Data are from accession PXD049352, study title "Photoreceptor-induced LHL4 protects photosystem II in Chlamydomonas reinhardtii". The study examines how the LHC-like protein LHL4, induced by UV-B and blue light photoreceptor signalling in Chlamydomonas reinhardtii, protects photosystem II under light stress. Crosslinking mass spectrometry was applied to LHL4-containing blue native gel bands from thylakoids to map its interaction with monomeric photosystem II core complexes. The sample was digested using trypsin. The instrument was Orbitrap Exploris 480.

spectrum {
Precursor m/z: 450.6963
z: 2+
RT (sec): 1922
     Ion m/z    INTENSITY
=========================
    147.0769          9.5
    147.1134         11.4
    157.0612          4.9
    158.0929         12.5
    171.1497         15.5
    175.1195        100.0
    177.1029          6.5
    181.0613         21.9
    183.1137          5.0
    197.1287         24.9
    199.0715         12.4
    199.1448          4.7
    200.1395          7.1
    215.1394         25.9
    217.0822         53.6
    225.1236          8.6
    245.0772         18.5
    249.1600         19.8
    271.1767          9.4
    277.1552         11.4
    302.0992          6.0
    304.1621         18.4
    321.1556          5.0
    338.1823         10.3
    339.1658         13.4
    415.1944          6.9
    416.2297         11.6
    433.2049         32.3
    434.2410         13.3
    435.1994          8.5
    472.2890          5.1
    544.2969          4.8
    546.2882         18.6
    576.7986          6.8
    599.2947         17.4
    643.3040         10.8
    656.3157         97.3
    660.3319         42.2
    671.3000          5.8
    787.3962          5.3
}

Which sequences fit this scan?
  DEGFNYR 0.90

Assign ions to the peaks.
175.1195 y1; 656.3157 y5; 217.0822 a2; 245.0772 b2; 599.2947 y4; 158.0929 y1-NH3; 338.1823 y2; 435.1994 y3-NH3; 302.0992 b3; 321.1556 y2-NH3

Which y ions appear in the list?
y1, y2, y4 and y5.

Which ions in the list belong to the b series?
b2 and b3.

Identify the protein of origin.
Photosystem II stability/assembly factor (CHLRE_06g273700v5, A0A2K3DNI1), residues 134 to 140.

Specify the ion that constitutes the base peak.
mz=175.1195; ion=y1; description=the last residue (R), charge 1+